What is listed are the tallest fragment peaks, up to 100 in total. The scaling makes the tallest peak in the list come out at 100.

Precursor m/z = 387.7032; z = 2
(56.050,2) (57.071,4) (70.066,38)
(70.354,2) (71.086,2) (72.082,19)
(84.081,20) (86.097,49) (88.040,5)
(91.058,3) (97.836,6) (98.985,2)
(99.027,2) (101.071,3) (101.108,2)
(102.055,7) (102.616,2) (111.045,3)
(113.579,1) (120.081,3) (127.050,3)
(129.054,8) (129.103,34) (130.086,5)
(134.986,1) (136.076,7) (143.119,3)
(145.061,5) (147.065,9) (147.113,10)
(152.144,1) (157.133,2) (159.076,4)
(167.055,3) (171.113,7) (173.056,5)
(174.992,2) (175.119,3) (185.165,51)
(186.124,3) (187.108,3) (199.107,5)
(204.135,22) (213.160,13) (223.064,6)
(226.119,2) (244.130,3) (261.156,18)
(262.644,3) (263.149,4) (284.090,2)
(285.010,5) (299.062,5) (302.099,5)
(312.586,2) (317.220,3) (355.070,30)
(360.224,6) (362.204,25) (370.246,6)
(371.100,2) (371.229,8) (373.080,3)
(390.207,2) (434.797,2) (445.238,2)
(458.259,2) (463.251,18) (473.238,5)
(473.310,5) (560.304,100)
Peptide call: DGEIVNK - likely
Precursor neutral mass: 773.392 Da
Labelled peaks: immonium L/I = 86.097 | y1-H2O = 129.103 | immonium K-NH3 = 84.081 | immonium V = 72.082 | y2 = 261.156 | y1 = 147.113 | immonium E = 102.055 | y3 = 360.224 | y4 = 473.310 | b2 = 173.056 | a1 = 88.040 | b3 = 302.099 | y1-NH3 = 130.086 | a2 = 145.061 | y2-NH3 = 244.130 | immonium K = 101.108 | b3-H2O = 284.090

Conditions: The sample under study is from Flavobacterium johnsoniae. Experimental condition: strain: CJ1827 (streptomycin-resistant derivative of ATCC 17061); material: cell lysate; medium: Casitone Yeast Extract (CYE); extract: anti-GFP co-immunoprecipitation after DSSO cross-linking. The proteins underwent trypsin digestion. The experiment used Q Exactive Plus as its mass spectrometer. Processing: isotope clusters collapsed and converted to charge 1; other peaks left as measured.